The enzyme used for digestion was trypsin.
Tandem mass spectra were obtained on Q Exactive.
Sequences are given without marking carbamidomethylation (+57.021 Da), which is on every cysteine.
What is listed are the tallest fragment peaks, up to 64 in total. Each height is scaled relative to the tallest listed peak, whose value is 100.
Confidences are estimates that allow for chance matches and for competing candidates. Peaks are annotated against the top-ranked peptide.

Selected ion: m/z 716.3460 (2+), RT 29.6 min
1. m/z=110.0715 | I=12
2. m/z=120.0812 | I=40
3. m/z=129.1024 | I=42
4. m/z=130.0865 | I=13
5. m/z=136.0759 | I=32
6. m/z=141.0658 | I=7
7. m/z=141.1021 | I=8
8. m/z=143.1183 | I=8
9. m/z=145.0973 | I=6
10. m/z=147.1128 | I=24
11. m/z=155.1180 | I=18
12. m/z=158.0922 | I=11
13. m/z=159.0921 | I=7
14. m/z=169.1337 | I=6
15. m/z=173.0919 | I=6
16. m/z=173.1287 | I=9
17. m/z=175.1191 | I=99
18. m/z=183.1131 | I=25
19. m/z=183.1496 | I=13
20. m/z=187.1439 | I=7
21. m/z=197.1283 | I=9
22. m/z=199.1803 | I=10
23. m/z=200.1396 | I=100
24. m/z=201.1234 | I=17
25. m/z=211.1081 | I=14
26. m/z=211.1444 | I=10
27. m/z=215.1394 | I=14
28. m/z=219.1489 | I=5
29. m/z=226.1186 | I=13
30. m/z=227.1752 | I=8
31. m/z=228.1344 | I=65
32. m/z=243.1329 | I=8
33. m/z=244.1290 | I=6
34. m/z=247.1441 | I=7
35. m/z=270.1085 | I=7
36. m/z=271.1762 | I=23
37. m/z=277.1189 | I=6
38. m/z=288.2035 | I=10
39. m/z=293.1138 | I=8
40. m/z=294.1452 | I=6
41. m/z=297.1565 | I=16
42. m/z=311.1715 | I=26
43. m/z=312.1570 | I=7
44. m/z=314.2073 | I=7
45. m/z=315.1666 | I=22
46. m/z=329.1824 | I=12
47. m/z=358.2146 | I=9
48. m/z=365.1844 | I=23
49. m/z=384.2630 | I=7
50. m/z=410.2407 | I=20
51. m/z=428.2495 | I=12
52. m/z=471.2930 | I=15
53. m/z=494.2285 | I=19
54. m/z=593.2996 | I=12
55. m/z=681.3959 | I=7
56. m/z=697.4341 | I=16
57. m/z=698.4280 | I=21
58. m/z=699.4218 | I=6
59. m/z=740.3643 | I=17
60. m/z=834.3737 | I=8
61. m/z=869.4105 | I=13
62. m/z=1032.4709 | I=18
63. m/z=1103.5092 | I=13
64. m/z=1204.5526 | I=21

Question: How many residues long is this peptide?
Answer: 12 residues long.

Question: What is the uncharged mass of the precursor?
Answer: (m/z − 1.00728) × 2 = 1430.677 Da.

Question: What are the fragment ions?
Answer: 147.1128 = y1 | 365.1844 = y3 | 494.2285 = y4 | 593.2996 = y5 | 740.3643 = y6 | 869.4105 = y7 | 1032.4709 = y8 | 1103.5092 = y9 | 1204.5526 = y10 | 228.1344 = b2 | 329.1824 = b3 | 129.1024 = y1-H2O | 130.0865 = y1-NH3 | 211.1081 = b2-NH3 | 311.1715 = b3-H2O | 312.1570 = b3-NH3 | 200.1396 = a2 | 145.0973 = int TA-CO | 173.0919 = int TA | 187.1439 = int LT-CO | 197.1283 = int LT-H2O | 215.1394 = int LT | 219.1489 = int FV-CO | 247.1441 = int FV | 277.1189 = int EF | 293.1138 = int YE | 120.0812 = immonium F | 136.0759 = immonium Y

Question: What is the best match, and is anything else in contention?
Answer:
1. NLTAYEFVESMK (0.99)

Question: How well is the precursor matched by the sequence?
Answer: With a calculated m/z of 716.3449, the error comes to +1.6 ppm.

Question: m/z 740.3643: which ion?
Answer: That peak, m/z 740.3643, is y6: the last 6 residues (FVESMK), charge 1+.